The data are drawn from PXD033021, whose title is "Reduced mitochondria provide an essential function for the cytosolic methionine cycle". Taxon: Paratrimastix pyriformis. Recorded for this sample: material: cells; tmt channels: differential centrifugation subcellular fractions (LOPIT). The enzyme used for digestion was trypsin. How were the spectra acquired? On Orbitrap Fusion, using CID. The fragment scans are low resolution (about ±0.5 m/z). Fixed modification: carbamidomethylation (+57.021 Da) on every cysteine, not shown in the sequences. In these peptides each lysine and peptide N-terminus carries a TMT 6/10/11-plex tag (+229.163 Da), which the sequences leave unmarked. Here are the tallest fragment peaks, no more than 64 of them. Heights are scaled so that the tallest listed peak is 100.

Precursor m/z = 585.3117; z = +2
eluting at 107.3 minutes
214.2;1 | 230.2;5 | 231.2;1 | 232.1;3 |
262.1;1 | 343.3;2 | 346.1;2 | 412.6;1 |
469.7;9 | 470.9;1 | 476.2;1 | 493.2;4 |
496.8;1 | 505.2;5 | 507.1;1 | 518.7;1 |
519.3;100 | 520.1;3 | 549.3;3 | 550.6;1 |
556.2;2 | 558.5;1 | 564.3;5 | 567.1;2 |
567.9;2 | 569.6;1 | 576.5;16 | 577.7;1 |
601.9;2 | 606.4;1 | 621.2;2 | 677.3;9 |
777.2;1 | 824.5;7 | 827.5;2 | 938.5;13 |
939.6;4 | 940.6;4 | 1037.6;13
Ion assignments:
- y2, 232.1
- y3, 346.1
- y4, 493.2
- b3, 549.3
- y5, 564.3
- precursor-H2O²⁺, 576.5
- y6, 621.2
- b5, 677.3
- b6, 824.5
- b7, 938.5
- b7 13C, 939.6
- b8, 1037.6
Best candidate: YGVGAFNVN (firm, 99%)
Mods: only the fixed ones | Precursor mass error: +0.8 ppm | Bond coverage: 6 of 8 | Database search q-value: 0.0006 | Protein match: fructose-bisphosphate aldolase (FBA, A0SNW9) | Location: 18-26 | Taxon: Paratrimastix pyriformis | Specificity: one end was not made by the enzyme